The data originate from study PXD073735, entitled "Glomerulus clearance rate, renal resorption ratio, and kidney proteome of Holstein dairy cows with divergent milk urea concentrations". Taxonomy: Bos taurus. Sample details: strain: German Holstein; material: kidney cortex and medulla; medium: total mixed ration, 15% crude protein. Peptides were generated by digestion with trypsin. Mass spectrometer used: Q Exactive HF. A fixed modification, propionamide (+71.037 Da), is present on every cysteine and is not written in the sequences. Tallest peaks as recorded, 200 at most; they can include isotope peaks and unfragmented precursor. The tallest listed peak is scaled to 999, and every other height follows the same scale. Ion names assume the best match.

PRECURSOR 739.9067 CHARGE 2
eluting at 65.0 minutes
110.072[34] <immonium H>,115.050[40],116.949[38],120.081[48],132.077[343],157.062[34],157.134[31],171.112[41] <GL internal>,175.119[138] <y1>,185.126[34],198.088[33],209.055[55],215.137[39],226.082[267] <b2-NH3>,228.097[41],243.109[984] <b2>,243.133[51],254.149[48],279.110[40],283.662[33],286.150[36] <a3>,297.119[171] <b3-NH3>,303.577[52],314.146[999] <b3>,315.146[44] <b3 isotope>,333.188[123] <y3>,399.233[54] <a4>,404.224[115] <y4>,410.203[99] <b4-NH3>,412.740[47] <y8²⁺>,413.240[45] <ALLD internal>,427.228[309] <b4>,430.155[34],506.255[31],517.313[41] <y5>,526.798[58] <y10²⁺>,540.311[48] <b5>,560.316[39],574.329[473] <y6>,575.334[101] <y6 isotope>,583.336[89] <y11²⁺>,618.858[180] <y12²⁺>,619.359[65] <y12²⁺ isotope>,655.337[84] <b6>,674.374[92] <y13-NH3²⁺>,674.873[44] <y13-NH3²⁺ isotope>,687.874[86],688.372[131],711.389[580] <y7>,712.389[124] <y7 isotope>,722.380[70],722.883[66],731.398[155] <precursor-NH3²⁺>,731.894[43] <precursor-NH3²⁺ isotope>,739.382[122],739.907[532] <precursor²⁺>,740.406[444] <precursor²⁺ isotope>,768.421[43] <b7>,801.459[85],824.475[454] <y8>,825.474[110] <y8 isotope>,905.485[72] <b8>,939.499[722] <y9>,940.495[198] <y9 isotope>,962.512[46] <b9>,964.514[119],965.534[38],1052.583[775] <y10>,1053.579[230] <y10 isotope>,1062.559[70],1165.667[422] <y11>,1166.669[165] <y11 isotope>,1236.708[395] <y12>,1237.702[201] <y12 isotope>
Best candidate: NQALLDLHGLASAR (secure)
PTMs: none; Formula: C63H107N21O20; Explained intensity: 85%; Measured neutral mass: 1477.799 Da; Peptide ends: one end was not made by the enzyme